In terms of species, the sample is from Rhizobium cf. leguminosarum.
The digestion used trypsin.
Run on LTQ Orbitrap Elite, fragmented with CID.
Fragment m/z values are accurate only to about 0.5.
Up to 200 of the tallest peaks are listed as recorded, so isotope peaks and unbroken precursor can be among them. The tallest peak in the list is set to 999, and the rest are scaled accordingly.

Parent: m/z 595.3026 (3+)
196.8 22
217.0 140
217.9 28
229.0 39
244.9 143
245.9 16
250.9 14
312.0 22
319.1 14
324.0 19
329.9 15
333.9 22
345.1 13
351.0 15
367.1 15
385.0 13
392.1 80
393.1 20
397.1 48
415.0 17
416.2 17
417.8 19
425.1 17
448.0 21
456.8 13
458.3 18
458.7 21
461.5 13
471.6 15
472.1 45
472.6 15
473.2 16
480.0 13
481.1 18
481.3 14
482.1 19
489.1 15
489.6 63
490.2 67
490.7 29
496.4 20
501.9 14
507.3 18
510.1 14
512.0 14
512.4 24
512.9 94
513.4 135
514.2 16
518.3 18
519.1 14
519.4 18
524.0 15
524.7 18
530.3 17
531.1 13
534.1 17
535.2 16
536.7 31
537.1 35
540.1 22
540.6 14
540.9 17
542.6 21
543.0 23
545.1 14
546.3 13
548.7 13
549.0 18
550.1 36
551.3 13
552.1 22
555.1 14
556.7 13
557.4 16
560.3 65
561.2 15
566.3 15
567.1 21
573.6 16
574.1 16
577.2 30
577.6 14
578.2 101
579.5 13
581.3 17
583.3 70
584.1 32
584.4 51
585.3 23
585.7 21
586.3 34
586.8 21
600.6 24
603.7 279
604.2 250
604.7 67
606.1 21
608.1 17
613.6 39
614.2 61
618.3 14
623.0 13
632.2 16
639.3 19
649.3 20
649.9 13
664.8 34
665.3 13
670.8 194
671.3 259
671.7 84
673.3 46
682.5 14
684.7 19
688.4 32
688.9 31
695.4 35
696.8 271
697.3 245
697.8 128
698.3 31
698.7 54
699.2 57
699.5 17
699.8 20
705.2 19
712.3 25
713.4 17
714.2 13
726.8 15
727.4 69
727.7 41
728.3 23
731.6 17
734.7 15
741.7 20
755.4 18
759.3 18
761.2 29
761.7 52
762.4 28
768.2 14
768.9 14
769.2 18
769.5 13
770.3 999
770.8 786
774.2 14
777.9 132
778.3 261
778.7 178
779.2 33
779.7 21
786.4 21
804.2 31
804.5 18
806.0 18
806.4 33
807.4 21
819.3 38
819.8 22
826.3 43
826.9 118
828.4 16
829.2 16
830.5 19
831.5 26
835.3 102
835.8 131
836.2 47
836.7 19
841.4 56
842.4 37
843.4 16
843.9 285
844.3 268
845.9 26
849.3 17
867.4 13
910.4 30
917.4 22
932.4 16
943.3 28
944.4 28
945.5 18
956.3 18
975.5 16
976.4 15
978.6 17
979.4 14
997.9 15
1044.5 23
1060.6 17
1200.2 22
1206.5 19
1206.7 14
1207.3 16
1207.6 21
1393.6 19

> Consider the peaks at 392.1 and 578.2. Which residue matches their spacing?
The gap amounts to 186.1; the matching residue is tryptophan (W) at residue mass 186.1.

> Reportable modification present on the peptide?
No, there is none to report.

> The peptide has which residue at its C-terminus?
Lysine, K.

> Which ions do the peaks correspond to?
217.0: a2
244.9: b2
392.1: b3
393.1: b3 iso1
472.1: b7++
536.7: b8++
578.2: b4
603.7: y10++
649.3: b10++
696.8: y11++
712.3: y6
770.3: y12++
778.3: a6
819.3: b13++
835.3: y13-NH3++ or y13-H2O++
841.4: y7
842.4: y7 iso1
843.9: y13++
943.3: b7

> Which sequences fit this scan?
PFFWPMHEQPVLQK - 99%

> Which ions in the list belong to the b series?
b2, b3, b4, b7, b8, b10 and b13.

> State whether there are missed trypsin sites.
The peptide contains none.

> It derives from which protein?
Aminotransferase DegT (BMW22_17565, A0A1L3ZC41, Rhizobium leguminosarum), residues 311 to 324 (other genes whose proteins hold it: 3).

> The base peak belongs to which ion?
It is y12++ at m/z 770.3: the last 12 residues (FWPMHEQPVLQK), charge 2+.